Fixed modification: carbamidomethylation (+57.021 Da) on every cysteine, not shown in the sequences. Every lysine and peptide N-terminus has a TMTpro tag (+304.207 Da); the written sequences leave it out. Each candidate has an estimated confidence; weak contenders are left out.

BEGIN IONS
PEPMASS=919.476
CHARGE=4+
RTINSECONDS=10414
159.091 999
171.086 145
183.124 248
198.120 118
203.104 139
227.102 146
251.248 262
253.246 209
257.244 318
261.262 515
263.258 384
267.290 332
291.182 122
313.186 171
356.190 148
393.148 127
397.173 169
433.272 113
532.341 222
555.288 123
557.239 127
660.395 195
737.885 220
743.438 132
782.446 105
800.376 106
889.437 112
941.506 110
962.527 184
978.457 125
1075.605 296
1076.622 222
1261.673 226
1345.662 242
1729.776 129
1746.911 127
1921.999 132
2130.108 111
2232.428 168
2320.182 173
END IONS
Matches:
1. QVQTSGGLWTECIAQLSPEQQAAIQELLNSA (tentative, 60%)
2. none of these (tentative, 40%)
Annotated peaks:
159.091: immonium W
1075.605: b8
1261.673: b9
532.341: b2
660.395: b3
962.527: b7
313.186: int IAQ
743.438: b4-18
1746.911: b13-18
433.272: b1
941.506: y9-17

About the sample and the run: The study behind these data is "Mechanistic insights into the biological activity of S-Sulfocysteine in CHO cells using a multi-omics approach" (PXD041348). Taxon: Cricetulus griseus. Sample details: run type: fraction series; strain: CHO-K1 GS; material: cells; extract: tryptic peptides, high pH reversed-phase fraction; fraction: fraction 3. The digesting enzyme was trypsin. Analysis was carried out on timsTOF Pro.